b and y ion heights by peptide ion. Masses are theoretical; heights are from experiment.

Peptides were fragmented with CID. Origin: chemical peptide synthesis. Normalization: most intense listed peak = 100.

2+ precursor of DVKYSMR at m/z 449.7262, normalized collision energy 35
175.119:1 = y1+
215.103:3 = b2+
278.631:1 = y4++
297.150:1 = b5++
306.159:1 = y2+
342.679:60 = y5++
392.213:100 = y6++
393.191:11 = y3+
506.261:4 = b4+
556.255:61 = y4+
593.293:1 = b5+
684.350:21 = y5+
724.333:1 = b6+
783.418:1 = y6+

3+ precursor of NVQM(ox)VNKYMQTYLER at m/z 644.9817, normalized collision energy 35
209.126:1 = y3++
214.119:8 = b2+
304.162:6 = y2+
341.182:3 = y5++
342.177:5 = b3+
405.211:5 = y6++
415.713:5 = b7++
417.246:20 = y3+
470.731:6 = y7++
489.213:13 = b4+
497.245:22 = b8++
552.263:10 = y8++
562.765:30 = b9++
580.309:39 = y4+
588.281:22 = b5+
616.311:10 = y9++
626.794:70 = b10++
673.332:20 = y10++
677.318:28 = b11++
681.357:35 = y5+
702.324:5 = b6+
722.866:21 = y11++
758.850:7 = b12++
796.384:38 = y12++
809.415:44 = y6+
815.392:12 = b13++
830.419:9 = b7+
860.413:100 = y13++
879.913:3 = b14++
909.948:2 = y14++
940.456:12 = y7+
993.482:17 = b8+
1103.519:2 = y8+
1124.523:8 = b9+
1231.614:1 = y9+
1252.581:1 = b10+

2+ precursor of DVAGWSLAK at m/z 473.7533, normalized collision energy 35
147.113:1 = y1+
215.103:33 = b2+
218.150:2 = y2+
286.140:11 = b3+
331.187:1 = y6++
331.234:1 = y3+
343.161:4 = b4+
366.706:3 = y7++
416.240:1 = y8++
418.266:8 = y4+
529.241:5 = b5+
604.345:6 = y5+
616.273:1 = b6+
661.367:25 = y6+
729.357:2 = b7+
732.404:100 = y7+
800.394:3 = b8+
831.472:1 = y8+

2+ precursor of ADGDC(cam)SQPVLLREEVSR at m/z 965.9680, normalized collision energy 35
359.120:1 = b4+
361.219:2 = y3+
490.262:3 = y4+
501.291:1 = y8++
519.150:1 = b5+
599.351:3 = y10++
606.182:1 = b6+
619.305:2 = y5+
663.380:1 = y11++
721.341:1 = b13++
734.241:1 = b7+
775.406:1 = y6+
786.912:55 = y13++
831.294:1 = b8+
835.396:4 = b15++
844.425:1 = y14++
872.936:100 = y15++
878.912:1 = b16++
888.490:1 = y7+
930.362:4 = b9+
930.449:4 = y16++
1001.574:1 = y8+
1043.446:1 = b10+
1100.642:1 = y9+
1156.530:1 = b11+
1197.695:1 = y10+
1312.631:1 = b12+
1325.754:1 = y11+
1412.786:1 = y12+
1441.674:2 = b13+
1570.717:3 = b14+
1572.816:1 = y13+
1669.785:1 = b15+
1687.843:1 = y14+
1756.817:1 = b16+

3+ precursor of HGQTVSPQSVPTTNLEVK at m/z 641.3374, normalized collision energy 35
188.116:1 = y3++
195.088:1 = b2+
212.601:1 = b4++
246.181:1 = y2+
262.135:1 = b5++
305.651:1 = b6++
323.146:1 = b3+
352.203:1 = y6++
354.177:1 = b7++
375.224:1 = y3+
418.206:5 = b8++
424.194:1 = b4+
451.253:37 = y8++
461.723:7 = b9++
488.308:4 = y4+
500.787:3 = y9++
511.257:11 = b10++
523.262:9 = b5+
544.303:1 = y10++
559.783:2 = b11++
602.351:1 = y5+
608.333:1 = y11++
610.294:12 = b6+
610.307:12 = b12++
656.859:4 = y12++
700.375:3 = y13++
703.398:5 = y6+
707.347:1 = b7+
717.852:1 = b14++
749.909:1 = y14++
774.394:1 = b15++
804.446:1 = y7+
835.406:3 = b8+
838.916:3 = b16++
864.462:1 = y16++
888.450:6 = b17++
901.499:100 = y8+
922.438:3 = b9+
1000.567:1 = y9+
1021.506:13 = b10+
1087.599:1 = y10+
1118.559:1 = b11+
1215.658:1 = y11+
1219.607:1 = b12+
1312.711:1 = y12+
1399.743:1 = y13+

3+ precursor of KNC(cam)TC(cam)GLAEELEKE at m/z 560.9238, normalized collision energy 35
202.092:1 = b3++
203.103:1 = y3++
243.145:1 = b2+
276.155:1 = y2+
324.166:1 = y5++
332.631:1 = b5++
361.141:1 = b6++
388.687:1 = y6++
405.198:1 = y3+
417.683:1 = b7++
424.206:1 = y7++
453.202:1 = b8++
504.223:1 = b4+
509.259:1 = y9++
518.282:1 = y4+
582.245:1 = b10++
589.274:1 = y10++
638.787:1 = b11++
639.798:1 = y11++
647.325:1 = y5+
664.254:1 = b5+
703.308:2 = b12++
719.813:1 = y12++
721.276:1 = b6+
767.355:100 = b13++
776.367:2 = y6+
834.360:1 = b7+
847.404:1 = y7+
905.397:1 = b8+
960.488:1 = y8+
1017.510:1 = y9+
1034.439:1 = b9+
1163.482:1 = b10+
1177.541:1 = y10+
1276.566:1 = b11+
1278.588:1 = y11+
1405.609:1 = b12+

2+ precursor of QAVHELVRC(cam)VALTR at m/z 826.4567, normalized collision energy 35
276.167:6 = y2+
299.171:2 = b3+
389.216:7 = b7++
389.251:7 = y3+
436.230:10 = b4+
438.248:2 = y7++
460.288:17 = y4+
467.267:3 = b8++
487.782:2 = y8++
544.324:22 = y9++
547.282:12 = b9++
559.356:17 = y5+
565.273:14 = b5+
632.335:17 = b11++
677.375:25 = y11++
678.357:10 = b6+
688.877:14 = b12++
719.387:41 = y6+
726.909:39 = y12++
739.401:27 = b13++
762.427:100 = y13++
777.425:18 = b7+
875.488:4 = y7+
933.526:13 = b8+
974.556:6 = y8+
1087.641:18 = y9+
1093.557:3 = b9+
1192.625:9 = b10+
1216.683:5 = y10+
1263.663:15 = b11+
1353.742:1 = y11+
1376.747:15 = b12+
1477.794:24 = b13+
1523.848:1 = y13+

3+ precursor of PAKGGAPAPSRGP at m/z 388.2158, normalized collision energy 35
116.071:1 = y1+
169.097:4 = b2+
173.092:1 = y2+
206.121:1 = b5++
208.616:1 = y4++
241.640:1 = b6++
257.143:90 = y5++
290.166:11 = b7++
292.661:2 = y6++
297.192:2 = b3+
325.685:100 = b8++
329.193:2 = y3+
341.188:21 = y7++
354.214:3 = b4+
374.211:12 = b9++
376.706:7 = y8++
411.235:1 = b5+
416.225:11 = y4+
482.272:14 = b6+
497.775:4 = y11++
513.278:84 = y5+
524.288:2 = b12++
533.294:5 = y12++
579.325:1 = b7+
584.315:5 = y6+
650.362:28 = b8+
681.368:1 = y7+
752.405:1 = y8+

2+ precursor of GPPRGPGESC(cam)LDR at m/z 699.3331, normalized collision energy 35
252.134:11 = b3+
290.146:3 = y2+
310.169:9 = b7++
390.171:4 = y6++
403.230:4 = y3+
408.235:22 = b4+
418.206:1 = b9++
418.682:1 = y7++
465.257:5 = b5+
495.719:2 = y9++
498.222:9 = b10++
554.764:5 = b11++
562.310:3 = b6+
563.261:10 = y4+
573.770:10 = y10++
612.277:9 = b12++
619.331:9 = b7+
622.296:23 = y11++
650.293:52 = y5+
748.374:35 = b8+
779.335:4 = y6+
835.406:1 = b9+
836.357:4 = y7+
933.409:12 = y8+
990.431:81 = y9+
995.436:4 = b10+
1108.520:3 = b11+
1146.532:3 = y10+
1223.547:100 = b12+

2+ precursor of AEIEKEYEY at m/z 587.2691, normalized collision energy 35
182.081:21 = y1+
201.087:14 = b2+
286.158:1 = b5++
311.124:6 = y2+
314.171:7 = b3+
432.211:1 = b7++
443.214:9 = b4+
474.187:5 = y3+
487.229:32 = y7++
496.732:15 = b8++
551.751:1 = y8++
571.309:4 = b5+
603.230:2 = y4+
700.351:7 = b6+
731.325:14 = y5+
860.367:26 = y6+
863.415:24 = b7+
973.451:42 = y7+
992.457:100 = b8+
1102.494:1 = y8+

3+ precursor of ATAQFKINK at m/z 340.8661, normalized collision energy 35
131.081:1 = y2++
147.113:1 = y1+
173.092:13 = b2+
187.624:1 = y3++
244.129:1 = b3+
251.671:1 = y4++
261.156:1 = y2+
324.179:1 = b6++
325.205:1 = y5++
372.188:1 = b4+
374.240:1 = y3+
380.721:1 = b7++
389.235:2 = y6++
424.753:100 = y7++
437.743:2 = b8++
475.277:35 = y8++
502.335:1 = y4+
519.256:1 = b5+
647.351:1 = b6+
649.403:1 = y5+
760.435:1 = b7+
777.462:1 = y6+
848.499:1 = y7+

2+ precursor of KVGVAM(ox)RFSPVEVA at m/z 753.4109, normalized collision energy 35
228.171:1 = b2+
285.192:1 = b3+
318.166:1 = y3+
384.261:2 = b4+
417.234:1 = y4+
453.255:1 = b8++
455.298:2 = b5+
514.287:9 = y5+
526.266:1 = y9++
545.297:1 = b10++
594.832:17 = b11++
601.319:3 = y6+
602.333:2 = b6+
611.318:1 = y11++
639.829:1 = y12++
659.353:60 = b12++
689.363:2 = y13++
708.887:100 = b13++
758.434:1 = b7+
904.489:2 = y8+
905.503:5 = b8+
992.535:15 = b9+
1051.524:2 = y9+
1089.587:1 = b10+
1122.561:7 = y10+
1188.656:4 = b11+
1221.630:1 = y11+
1278.651:9 = y12+
1317.698:1 = b12+
1377.719:6 = y13+